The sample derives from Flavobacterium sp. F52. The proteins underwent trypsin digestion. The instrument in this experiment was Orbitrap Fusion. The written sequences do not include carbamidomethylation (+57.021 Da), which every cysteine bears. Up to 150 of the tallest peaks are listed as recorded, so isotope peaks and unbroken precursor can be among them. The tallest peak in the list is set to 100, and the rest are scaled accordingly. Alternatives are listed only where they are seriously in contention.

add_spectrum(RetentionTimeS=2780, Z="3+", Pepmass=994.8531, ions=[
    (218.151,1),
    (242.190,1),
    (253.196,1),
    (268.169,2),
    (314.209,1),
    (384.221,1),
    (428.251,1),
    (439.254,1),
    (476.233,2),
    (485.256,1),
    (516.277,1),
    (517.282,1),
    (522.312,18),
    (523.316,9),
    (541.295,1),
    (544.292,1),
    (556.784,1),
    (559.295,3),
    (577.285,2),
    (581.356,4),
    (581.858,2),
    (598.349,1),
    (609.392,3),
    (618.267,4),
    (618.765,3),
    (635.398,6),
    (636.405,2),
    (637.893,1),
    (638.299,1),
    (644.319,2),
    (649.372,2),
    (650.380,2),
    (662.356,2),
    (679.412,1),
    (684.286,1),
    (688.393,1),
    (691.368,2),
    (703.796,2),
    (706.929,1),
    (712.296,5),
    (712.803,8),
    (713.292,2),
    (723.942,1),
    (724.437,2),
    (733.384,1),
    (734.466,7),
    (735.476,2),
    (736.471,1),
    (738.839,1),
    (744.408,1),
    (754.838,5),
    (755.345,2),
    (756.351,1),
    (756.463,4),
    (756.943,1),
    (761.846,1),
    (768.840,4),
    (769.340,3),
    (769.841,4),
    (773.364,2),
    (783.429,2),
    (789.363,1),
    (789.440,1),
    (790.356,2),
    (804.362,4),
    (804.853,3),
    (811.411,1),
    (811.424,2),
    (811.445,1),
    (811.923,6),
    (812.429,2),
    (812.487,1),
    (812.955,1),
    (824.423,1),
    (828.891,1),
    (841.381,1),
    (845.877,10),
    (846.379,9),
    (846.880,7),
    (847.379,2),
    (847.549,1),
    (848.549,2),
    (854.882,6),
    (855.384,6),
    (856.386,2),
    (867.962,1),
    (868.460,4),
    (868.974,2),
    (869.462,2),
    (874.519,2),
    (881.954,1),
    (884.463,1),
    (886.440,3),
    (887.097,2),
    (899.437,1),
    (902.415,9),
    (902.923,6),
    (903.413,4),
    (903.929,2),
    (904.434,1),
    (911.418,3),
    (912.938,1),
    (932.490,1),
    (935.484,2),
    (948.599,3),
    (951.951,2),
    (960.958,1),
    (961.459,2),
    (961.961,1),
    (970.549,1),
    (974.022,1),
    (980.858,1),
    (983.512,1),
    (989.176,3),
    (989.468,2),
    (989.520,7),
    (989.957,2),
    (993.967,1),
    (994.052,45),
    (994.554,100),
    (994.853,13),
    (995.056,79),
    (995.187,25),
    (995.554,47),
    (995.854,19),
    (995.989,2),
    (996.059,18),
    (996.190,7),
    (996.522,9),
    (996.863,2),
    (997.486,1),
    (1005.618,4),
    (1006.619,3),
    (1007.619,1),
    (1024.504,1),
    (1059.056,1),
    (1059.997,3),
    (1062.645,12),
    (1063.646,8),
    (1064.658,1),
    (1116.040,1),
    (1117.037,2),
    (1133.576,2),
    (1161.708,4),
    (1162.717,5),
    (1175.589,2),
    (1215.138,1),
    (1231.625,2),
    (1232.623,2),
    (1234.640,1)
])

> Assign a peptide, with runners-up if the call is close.
EGISKEEMMEAMGIATLVGGTIVIPHLR
Est. probability: 99%
Alternative assignments: -

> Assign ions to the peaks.
314.209 [internal-TLV], 522.312 [y4], 523.316 [y4 M+1], 581.356 [y11++], 581.858 [y11++ M+1], 618.267 [b11++], 618.765 [b11++ M+1], 635.398 [y5], 636.405 [y5 M+1], 637.893 [y12++], 644.319 [b6], 679.412 [y13-H2O++], 712.296 [b13++], 712.803 [b13++ M+1], 723.942 [y14++], 724.437 [y14++ M+1], 734.466 [y6], 768.840 [b14++], 769.340 [b14++ M+1], 769.841 [b14++ M+2], 773.364 [b7], 804.362 [b15++], 845.877 [b16-H2O++], 846.379 [b16-H2O++ M+1], 846.880 [b16-H2O++ M+2], 847.379 [b16-H2O++ M+3], 847.549 [y7], 854.882 [b16++], 855.384 [b16++ M+1], 874.519 [y17++], 902.415 [b17-H2O++], 902.923 [b17-H2O++ M+1], 911.418 [b17++], 948.599 [y8], 951.951 [b18-H2O++], 960.958 [b18++], 961.459 [b18++ M+1], 961.961 [b18++ M+2], 989.176 [precursor-NH3+++], 989.468 [b19++], 994.853 [precursor+++], 995.187 [precursor+++ M+1], 1005.618 [y9], 1006.619 [y9 M+1], 1007.619 [y9 M+2], 1059.997 [b21-NH3++], 1062.645 [y10], 1063.646 [y10 M+1], 1064.658 [y10 M+2], 1116.040 [b22-H2O++], 1161.708 [y11], 1162.717 [y11 M+1], 1234.640 [y23++]

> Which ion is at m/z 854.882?
m/z 854.882 = b16++; the first 16 residues (EGISKEEMMEAMGIAT), charge 2+.

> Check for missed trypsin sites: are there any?
Total missed: 1 (after K5).